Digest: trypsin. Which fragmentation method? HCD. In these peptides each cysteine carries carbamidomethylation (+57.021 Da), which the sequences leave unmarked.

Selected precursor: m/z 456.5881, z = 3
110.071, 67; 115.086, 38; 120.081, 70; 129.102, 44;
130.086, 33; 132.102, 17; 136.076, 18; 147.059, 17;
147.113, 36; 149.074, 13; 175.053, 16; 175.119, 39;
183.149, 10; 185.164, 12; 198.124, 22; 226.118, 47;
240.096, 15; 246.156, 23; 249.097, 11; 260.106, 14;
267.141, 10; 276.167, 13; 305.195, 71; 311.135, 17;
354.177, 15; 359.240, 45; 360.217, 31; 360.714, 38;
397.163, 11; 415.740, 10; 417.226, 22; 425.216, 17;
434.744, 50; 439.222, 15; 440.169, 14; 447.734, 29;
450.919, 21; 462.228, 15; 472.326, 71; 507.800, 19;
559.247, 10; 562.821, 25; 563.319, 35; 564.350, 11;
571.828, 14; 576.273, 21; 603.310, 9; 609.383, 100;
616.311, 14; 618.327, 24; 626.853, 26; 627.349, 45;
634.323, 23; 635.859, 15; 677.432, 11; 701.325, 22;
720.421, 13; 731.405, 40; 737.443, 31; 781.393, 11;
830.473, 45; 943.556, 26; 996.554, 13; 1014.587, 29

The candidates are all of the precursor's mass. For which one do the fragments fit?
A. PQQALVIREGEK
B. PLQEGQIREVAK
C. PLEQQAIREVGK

PQQALVIREGEK, choice A.

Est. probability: 0.90
Interpreted peaks:
129.102: y1-H2O
130.086: y1-NH3
147.113: y1
198.124: a2
226.118: b2
354.177: b3
415.740: y7^2
425.216: b4
450.919: parent-NH3^3
507.800: y9^2
562.821: y10-H2O^2
563.319: y10-NH3^2
571.828: y10^2
626.853: y11-H2O^2
627.349: y11-NH3^2
635.859: y11^2
731.405: y6
830.473: y7
943.556: y8
1014.587: y9